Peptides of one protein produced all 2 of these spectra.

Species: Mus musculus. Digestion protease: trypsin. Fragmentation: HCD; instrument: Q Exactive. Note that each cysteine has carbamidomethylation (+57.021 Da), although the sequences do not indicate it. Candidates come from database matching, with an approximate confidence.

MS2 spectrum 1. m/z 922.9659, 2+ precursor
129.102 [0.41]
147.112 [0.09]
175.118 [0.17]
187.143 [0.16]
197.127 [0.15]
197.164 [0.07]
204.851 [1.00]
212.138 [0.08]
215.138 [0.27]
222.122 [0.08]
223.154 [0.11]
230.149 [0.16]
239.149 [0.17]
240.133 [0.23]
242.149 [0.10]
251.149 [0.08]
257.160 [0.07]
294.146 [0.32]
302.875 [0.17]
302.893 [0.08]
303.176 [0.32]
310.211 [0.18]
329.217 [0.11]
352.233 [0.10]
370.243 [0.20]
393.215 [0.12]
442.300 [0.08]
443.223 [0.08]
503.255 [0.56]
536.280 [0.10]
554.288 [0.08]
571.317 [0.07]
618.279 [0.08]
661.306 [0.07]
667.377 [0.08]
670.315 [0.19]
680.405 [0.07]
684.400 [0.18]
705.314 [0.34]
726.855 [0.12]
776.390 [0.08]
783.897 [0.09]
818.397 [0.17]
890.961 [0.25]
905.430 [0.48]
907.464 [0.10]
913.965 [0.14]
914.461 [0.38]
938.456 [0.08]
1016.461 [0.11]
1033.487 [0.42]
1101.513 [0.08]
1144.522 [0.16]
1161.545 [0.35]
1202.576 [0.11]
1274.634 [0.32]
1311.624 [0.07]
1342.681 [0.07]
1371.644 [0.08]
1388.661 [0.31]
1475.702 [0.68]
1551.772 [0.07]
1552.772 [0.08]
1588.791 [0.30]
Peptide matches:
- ITIENTEHYTHLVM[Oxidation]K | 99%
Peak annotations:
129.102 [0.41] "y1-18"
147.112 [0.09] "y1"
175.118 [0.17] "unassigned"
187.143 [0.16] "a2"
197.127 [0.15] "b2-18"
197.164 [0.07] "unassigned"
204.851 [1.00] "unassigned"
212.138 [0.08] "unassigned"
215.138 [0.27] "b2"
222.122 [0.08] "unassigned"
223.154 [0.11] "unassigned"
230.149 [0.16] "y2-64"
239.149 [0.17] "unassigned"
240.133 [0.23] "unassigned"
242.149 [0.10] "unassigned"
251.149 [0.08] "unassigned"
257.160 [0.07] "unassigned"
294.146 [0.32] "y2"
302.875 [0.17] "unassigned"
302.893 [0.08] "unassigned"
303.176 [0.32] "unassigned"
310.211 [0.18] "b3-18"
329.217 [0.11] "y3-64"
352.233 [0.10] "unassigned"
370.243 [0.20] "unassigned"
393.215 [0.12] "y3"
442.300 [0.08] "y4-64"
443.223 [0.08] "unassigned"
503.255 [0.56] "unassigned"
536.280 [0.10] "unassigned"
554.288 [0.08] "unassigned"
571.317 [0.07] "unassigned"
618.279 [0.08] "unassigned"
661.306 [0.07] "b11-18^2"
667.377 [0.08] "unassigned"
670.315 [0.19] "b11^2"
680.405 [0.07] "y6-64"
684.400 [0.18] "unassigned"
705.314 [0.34] "unassigned"
726.855 [0.12] "b12^2"
776.390 [0.08] "b13^2"
783.897 [0.09] "unassigned"
818.397 [0.17] "unassigned"
890.961 [0.25] "parent-64^2"
905.430 [0.48] "unassigned"
907.464 [0.10] "y7"
913.965 [0.14] "parent-18^2"
914.461 [0.38] "unassigned"
938.456 [0.08] "b8"
1016.461 [0.11] "unassigned"
1033.487 [0.42] "unassigned"
1101.513 [0.08] "b9"
1144.522 [0.16] "unassigned"
1161.545 [0.35] "unassigned"
1202.576 [0.11] "b10"
1274.634 [0.32] "unassigned"
1311.624 [0.07] "unassigned"
1342.681 [0.07] "unassigned"
1371.644 [0.08] "y11-17"
1388.661 [0.31] "y11"
1475.702 [0.68] "unassigned"
1551.772 [0.07] "b13"
1552.772 [0.08] "b13+i"
1588.791 [0.30] "unassigned"
Probable co-eluting peptide: KQISNLQQSISDAEQR, 2+, precursor 922.98. Ions: y1 175.118, b2 257.160, y2 303.176, b3 370.243, y4 503.255, b5 571.317, y5 618.279, b6 684.400, y6 705.314, y7 818.397, y8 905.430, y9 1033.487, y10 1161.545, y11 1274.634, b12 1342.681, y13 1475.702, y14 1588.791

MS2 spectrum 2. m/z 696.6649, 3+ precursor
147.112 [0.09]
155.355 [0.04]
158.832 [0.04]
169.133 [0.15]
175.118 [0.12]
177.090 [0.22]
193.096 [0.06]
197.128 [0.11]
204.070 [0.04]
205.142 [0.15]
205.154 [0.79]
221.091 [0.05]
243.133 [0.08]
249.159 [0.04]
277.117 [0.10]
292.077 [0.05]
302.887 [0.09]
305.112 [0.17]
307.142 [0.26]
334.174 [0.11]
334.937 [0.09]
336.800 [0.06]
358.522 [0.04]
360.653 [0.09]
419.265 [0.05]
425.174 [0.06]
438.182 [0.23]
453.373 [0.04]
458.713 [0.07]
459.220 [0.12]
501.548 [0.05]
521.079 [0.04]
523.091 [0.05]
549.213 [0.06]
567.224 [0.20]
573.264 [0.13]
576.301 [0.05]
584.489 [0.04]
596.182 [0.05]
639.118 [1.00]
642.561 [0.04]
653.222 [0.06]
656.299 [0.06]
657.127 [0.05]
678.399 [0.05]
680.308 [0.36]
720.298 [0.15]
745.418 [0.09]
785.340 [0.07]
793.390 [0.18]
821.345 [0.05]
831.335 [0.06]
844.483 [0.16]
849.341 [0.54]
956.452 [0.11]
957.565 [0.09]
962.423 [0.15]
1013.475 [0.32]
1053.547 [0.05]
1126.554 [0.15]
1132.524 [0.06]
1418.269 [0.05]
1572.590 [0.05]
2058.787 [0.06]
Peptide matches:
- PVFDGGM[Oxidation]EIIGYIIEMCK | 99%
Peak annotations:
147.112 [0.09] "y1"
155.355 [0.04] "unassigned"
158.832 [0.04] "unassigned"
169.133 [0.15] "a2"
175.118 [0.12] "unassigned"
177.090 [0.22] "unassigned"
193.096 [0.06] "internal GY-28"
197.128 [0.11] "b2"
204.070 [0.04] "unassigned"
205.142 [0.15] "unassigned"
205.154 [0.79] "unassigned"
221.091 [0.05] "internal GY"
243.133 [0.08] "internal EI"
249.159 [0.04] "unassigned"
277.117 [0.10] "unassigned"
292.077 [0.05] "internal MC"
302.887 [0.09] "unassigned"
305.112 [0.17] "unassigned"
307.142 [0.26] "y2"
334.174 [0.11] "internal IGY"
334.937 [0.09] "unassigned"
336.800 [0.06] "unassigned"
358.522 [0.04] "unassigned"
360.653 [0.09] "unassigned"
419.265 [0.05] "unassigned"
425.174 [0.06] "unassigned"
438.182 [0.23] "y3"
453.373 [0.04] "unassigned"
458.713 [0.07] "unassigned"
459.220 [0.12] "b4"
501.548 [0.05] "unassigned"
521.079 [0.04] "unassigned"
523.091 [0.05] "unassigned"
549.213 [0.06] "y4-18"
567.224 [0.20] "y4"
573.264 [0.13] "b6"
576.301 [0.05] "unassigned"
584.489 [0.04] "unassigned"
596.182 [0.05] "unassigned"
639.118 [1.00] "unassigned"
642.561 [0.04] "unassigned"
653.222 [0.06] "unassigned"
656.299 [0.06] "b7-64"
657.127 [0.05] "unassigned"
678.399 [0.05] "unassigned"
680.308 [0.36] "y5"
720.298 [0.15] "b7"
745.418 [0.09] "unassigned"
785.340 [0.07] "b8-64"
793.390 [0.18] "y6"
821.345 [0.05] "a8"
831.335 [0.06] "b8-18"
844.483 [0.16] "unassigned"
849.341 [0.54] "b8"
956.452 [0.11] "y7"
957.565 [0.09] "unassigned"
962.423 [0.15] "b9"
1013.475 [0.32] "y8"
1053.547 [0.05] "unassigned"
1126.554 [0.15] "y9"
1132.524 [0.06] "b11"
1418.269 [0.05] "unassigned"
1572.590 [0.05] "unassigned"
2058.787 [0.06] "unassigned"

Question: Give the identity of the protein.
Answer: Titin (Ttn, A2ASS6).